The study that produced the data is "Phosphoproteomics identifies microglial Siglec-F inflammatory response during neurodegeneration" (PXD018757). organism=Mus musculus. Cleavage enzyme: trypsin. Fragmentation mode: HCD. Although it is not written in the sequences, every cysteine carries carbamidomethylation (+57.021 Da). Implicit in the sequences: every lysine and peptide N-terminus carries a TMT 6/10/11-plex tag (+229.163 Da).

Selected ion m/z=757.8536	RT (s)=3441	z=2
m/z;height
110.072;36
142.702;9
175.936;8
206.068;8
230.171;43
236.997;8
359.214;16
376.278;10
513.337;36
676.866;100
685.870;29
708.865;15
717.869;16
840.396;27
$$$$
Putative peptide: EVS(ph)M(ox)DDHK, probability 90%
Elemental formula: C54[13C]8H102N13[15N]2O24PS; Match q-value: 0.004; Protein match: Sodium/potassium-transporting ATPase subunit alpha-1 (Atp1a1, Q8VDN2); Protein positions: 38-45
Marked peaks: 376.278 y(1); 513.337 y(2); 359.214 b(1); 708.865 prec-H3PO4^2; 110.072 imm H; 230.171 tag ion